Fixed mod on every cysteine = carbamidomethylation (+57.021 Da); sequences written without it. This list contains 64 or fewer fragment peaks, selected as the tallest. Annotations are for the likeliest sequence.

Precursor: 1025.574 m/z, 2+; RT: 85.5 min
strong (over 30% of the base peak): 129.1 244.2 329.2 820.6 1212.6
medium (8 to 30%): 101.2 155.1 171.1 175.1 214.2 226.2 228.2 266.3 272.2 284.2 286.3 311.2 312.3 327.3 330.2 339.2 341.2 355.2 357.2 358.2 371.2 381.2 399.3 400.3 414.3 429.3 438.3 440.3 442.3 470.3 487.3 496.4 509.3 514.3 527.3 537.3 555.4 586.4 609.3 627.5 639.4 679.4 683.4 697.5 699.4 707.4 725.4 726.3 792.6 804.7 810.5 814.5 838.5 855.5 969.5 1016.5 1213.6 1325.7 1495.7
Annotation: [(244.2, "y2 +PK"), (358.2, "y3 +N"), (487.3, "y4 +E"), (586.4, "y5 +V"), (699.4, "y6 +I"), (814.5, "y7 +D"), (1212.6, "y11"), (1325.7, "y12 +L"), (1495.7, "y14 +GL"), (284.2, "b2 +[Acetyl]-LK"), (399.3, "b3 +D"), (555.4, "b5 +GV"), (725.4, "b7 +GL"), (838.5, "b8 +L"), (129.1, "y1-H2O"), (226.2, "y2-H2O"), (341.2, "y3-NH3"), (470.3, "y4-NH3"), (381.2, "b3-H2O"), (438.3, "b4-H2O"), (537.3, "b5-H2O"), (707.4, "b7-H2O"), (820.6, "b8-H2O"), (371.2, "a3"), (527.3, "a5"), (697.5, "a7"), (810.5, "a8"), (1016.5, "p-H2O 2+"), (1213.6, "y11 isotope")]
Interpretation: [Acetyl]-LKDGVGLLPTSLDIVENPK - moderate
Precursor neutral mass: 2049.133 Da

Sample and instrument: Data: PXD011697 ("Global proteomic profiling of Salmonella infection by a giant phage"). Sample source (organism): Salmonella phage SPN3US. Sample conditions: material: cells; medium: M9CA medium with glucose. Protein cleavage by trypsin. The instrument was Orbitrap Fusion Lumos. Fragment masses are of low resolution, good to about 0.5 m/z.